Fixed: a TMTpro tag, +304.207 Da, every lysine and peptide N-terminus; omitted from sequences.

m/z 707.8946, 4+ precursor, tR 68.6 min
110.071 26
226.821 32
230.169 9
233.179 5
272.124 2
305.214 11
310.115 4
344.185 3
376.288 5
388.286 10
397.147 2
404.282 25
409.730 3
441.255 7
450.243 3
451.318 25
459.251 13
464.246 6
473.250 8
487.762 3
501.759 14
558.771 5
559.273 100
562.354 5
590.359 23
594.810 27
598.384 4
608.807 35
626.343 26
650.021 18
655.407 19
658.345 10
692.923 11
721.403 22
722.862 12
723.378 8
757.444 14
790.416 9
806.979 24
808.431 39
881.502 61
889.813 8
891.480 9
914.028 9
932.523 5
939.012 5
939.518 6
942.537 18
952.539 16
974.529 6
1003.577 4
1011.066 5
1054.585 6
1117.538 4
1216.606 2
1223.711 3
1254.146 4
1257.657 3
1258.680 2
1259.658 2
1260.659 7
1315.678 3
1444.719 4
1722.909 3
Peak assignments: 559.273 = b7^2, 881.502 = y5, 808.431 = b4, 608.807 = b8^2, 626.343 = b11^3, 110.071 = imm(H), 404.282 = b1, 451.318 = y1, 806.979 = y9^2, 590.359 = b2, 721.403 = b3, 655.407 = y3, 942.537 = y12^2, 650.021 = b12^3, 952.539 = y6, 501.759 = b6^2, 757.444 = y8^2, 722.862 = b10^2, 692.923 = y7^2, 305.214 = cleaved tag, 658.345 = b9^2, 790.416 = b4-H2O, 914.028 = y11^2, 473.250 = b5^2, 441.255 = y5^2, 939.518 = b11^2 M+1, 464.246 = b5-H2O^2, 974.529 = b12^2, 1054.585 = y14^2, 562.354 = int(EK), 1011.066 = y13^2, 939.012 = b11^2, 376.288 = a1, 598.384 = y2, 1117.538 = b7, 310.115 = int(HGD), 1444.719 = b10, 1315.678 = b9, 1216.606 = b8, 397.147 = int(SHGD), 272.124 = int(GDV)
Match: VWMSHGDVVEKAPEGFK (confident, 99%)
Theoretical neutral mass: 2827.5513 Da
Precursor mass error: -0.7 ppm
Matched intensity: 79%
Cleavages seen: 15 of 16
From protein: GMP synthase [glutamine-hydrolyzing] (guaA, Q6MLD2)

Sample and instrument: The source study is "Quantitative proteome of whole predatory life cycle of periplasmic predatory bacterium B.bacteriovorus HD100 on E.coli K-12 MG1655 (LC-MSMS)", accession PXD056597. Derived from Bdellovibrio bacteriovorus HD100. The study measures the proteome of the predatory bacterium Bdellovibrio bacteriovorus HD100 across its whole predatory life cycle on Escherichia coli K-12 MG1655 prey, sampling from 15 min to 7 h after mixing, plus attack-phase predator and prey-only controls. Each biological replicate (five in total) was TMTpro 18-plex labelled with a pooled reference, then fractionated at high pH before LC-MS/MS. Sample conditions: strain: HD100 and K-12 MG1655; material: cell pellet; genotype: wild type; medium: Ca/HEPES buffer. Proteins were digested with trypsin. Spectrometer: Orbitrap Fusion Lumos.